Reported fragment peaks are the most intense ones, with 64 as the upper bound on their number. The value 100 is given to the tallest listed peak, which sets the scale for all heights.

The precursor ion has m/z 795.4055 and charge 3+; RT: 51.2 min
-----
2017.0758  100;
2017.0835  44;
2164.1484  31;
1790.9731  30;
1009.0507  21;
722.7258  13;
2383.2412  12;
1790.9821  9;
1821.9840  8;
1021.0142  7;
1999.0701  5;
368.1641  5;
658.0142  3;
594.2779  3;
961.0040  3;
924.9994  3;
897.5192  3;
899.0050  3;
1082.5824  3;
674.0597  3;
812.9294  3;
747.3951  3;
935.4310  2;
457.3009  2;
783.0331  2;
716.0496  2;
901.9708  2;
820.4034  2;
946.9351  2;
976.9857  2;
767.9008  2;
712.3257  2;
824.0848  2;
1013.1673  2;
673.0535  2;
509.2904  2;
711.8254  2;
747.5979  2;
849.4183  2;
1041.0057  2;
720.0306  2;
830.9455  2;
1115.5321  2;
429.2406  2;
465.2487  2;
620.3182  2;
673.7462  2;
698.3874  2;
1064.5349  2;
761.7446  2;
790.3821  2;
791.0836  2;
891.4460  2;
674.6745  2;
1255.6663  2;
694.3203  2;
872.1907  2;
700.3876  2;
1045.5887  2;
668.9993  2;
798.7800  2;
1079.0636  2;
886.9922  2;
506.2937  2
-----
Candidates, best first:
#1 GYFPEPVTVK[+57.0215]WNYGALSSGVR (0.25)
Fragment assignments:
747.3951,y13++
1790.9731,y16+
2017.0758,y18+
1009.0507,y18++
2164.1484,y19+
1082.5824,y19++
368.1641,b3+
790.3821,b7+
891.4460,b8+
886.9922,y16-H2O++
1999.0701,y18-H2O+

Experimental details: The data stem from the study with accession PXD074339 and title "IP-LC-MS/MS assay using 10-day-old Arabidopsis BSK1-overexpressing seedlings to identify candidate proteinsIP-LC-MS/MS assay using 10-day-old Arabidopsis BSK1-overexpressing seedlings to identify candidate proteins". Sample organism: Arabidopsis thaliana. The sample: material: seedlings; time: 10 days; extract: anti-GFP immunoprecipitation. The proteins had been digested by trypsin. These are CID spectra acquired on timsTOF Pro.